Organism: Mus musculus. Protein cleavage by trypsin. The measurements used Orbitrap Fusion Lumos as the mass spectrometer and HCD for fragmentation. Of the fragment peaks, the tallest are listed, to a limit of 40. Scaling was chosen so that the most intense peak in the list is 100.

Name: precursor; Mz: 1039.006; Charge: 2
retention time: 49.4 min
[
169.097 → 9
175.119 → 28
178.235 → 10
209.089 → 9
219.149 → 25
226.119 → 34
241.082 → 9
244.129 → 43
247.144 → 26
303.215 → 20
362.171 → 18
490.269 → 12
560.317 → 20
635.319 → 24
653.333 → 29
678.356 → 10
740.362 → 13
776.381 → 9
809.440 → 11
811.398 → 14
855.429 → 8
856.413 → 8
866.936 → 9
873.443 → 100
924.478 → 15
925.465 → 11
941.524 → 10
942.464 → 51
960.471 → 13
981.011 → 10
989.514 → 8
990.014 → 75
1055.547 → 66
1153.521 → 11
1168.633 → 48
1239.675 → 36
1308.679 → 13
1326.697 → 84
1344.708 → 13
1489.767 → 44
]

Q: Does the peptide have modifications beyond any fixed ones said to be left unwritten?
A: Reportable modification: yes; phosphorylation on S10.

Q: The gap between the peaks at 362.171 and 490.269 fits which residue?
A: The two peaks differ by 128.098; this matches lysine (K), residue mass 128.095.

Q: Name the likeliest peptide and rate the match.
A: FVDKYSALLS[Phospho]PSEQEKR 0.99

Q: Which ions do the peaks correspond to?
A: 175.119 (y1) | 219.149 (a2) | 244.129 (internal DK) | 247.144 (b2) | 303.215 (y2) | 362.171 (b3) | 490.269 (b4) | 560.317 (y4) | 635.319 (b5-18) | 653.333 (b5) | 740.362 (b6) | 809.440 (y14-98^2+) | 811.398 (b7) | 855.429 (y7-18) | 856.413 (y7-17) | 873.443 (y7) | 924.478 (b8) | 942.464 (y8-98) | 990.014 (parent-98^2+) | 1055.547 (y9-98) | 1153.521 (y9) | 1168.633 (y10-98) | 1239.675 (y11-98) | 1326.697 (y12-98) | 1489.767 (y13-98)

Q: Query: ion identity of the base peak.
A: At m/z 873.443 the ion is y7, which denotes the last 7 residues (PSEQEKR), charge 1+.

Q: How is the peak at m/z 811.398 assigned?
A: m/z 811.398 is b7: the first 7 residues (FVDKYSA), charge 1+.

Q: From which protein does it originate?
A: Arf-GAP with coiled-coil, ANK repeat and PH domain-containing protein 2 (Acap2, Q6ZQK5), residues 512 to 528.